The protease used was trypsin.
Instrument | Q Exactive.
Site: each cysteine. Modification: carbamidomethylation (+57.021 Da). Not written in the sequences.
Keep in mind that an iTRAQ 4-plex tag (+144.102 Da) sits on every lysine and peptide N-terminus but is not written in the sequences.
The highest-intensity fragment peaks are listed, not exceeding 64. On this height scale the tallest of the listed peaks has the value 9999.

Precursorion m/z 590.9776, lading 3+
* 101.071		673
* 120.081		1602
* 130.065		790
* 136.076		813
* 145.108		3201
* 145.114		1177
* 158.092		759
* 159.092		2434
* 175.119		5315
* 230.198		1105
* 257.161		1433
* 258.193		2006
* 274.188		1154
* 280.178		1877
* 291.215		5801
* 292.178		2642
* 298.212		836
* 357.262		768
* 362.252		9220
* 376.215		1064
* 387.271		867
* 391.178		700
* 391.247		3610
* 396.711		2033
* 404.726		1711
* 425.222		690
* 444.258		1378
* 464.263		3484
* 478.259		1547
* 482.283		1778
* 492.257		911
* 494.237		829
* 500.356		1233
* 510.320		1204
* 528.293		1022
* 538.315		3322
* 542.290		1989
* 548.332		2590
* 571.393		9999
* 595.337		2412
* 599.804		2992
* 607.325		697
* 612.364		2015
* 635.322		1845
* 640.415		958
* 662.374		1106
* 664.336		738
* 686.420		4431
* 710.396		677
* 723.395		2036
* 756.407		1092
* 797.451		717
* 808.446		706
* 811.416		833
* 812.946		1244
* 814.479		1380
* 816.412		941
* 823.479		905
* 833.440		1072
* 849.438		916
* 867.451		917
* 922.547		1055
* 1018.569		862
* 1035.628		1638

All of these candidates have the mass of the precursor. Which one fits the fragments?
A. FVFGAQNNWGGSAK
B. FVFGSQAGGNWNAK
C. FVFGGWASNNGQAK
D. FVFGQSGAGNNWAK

D, which is FVFGQSGAGNNWAK.

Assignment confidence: 0.99
Assigned peaks:
101.071	Imm-Q
120.081	Imm-F
145.108	tag ion
159.092	Imm-W
274.188	y1-NH3
291.215	y1
292.178	b1
362.252	y2
391.247	b2
510.320	a3
538.315	b3
548.332	y3
595.337	b4
662.374	y4
723.395	b5
816.412	y6-NH3
833.440	y6
849.438	b7-H2O
867.451	b7